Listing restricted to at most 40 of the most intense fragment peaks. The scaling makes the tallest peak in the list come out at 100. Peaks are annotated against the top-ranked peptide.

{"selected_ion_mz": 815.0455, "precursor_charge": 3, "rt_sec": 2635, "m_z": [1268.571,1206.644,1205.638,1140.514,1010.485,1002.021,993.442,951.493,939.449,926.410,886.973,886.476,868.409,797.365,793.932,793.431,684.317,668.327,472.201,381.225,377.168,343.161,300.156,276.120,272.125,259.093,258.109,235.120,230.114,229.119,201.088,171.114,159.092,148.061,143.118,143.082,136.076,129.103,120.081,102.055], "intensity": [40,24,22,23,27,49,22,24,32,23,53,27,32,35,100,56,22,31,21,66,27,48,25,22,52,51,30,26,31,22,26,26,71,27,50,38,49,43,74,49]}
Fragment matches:
y1: 148.06
y2: 276.12
y3: 377.17
b2: 143.08
b3: 272.13
b4: 343.16
b7: 668.33
b8: 797.37
b9: 868.41
b10: 939.45
b11: 1010.49
b13: 1268.57
y2-H2O: 258.11
y2-NH3: 259.09
imm(E): 102.06
Peptide: AAEAPVEEAAAEEVVEEAAAETQE - 99%
Elemental formula: C101H159N25O45 | Bonds covered: 12 of 23 | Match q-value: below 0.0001 | Protein: Small ribosomal subunit protein eS1 (rps3ae, Q6LZG0) | Position in protein: 202-225 | Taxon: Methanococcus maripaludis | Order not shown by the fragments: P5-E7, V14-E21

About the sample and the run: Organisms in this study: Nitratidesulfovibrio vulgaris str. Hildenborough and Methanococcus maripaludis S2. Recorded for this sample: treatment: monoculture; material: whole cells; medium: CCMA medium, anaerobic, 37 °C; time: stationary phase. Digested with trypsin. Which instrument and fragmentation? Orbitrap Exploris 480 and HCD.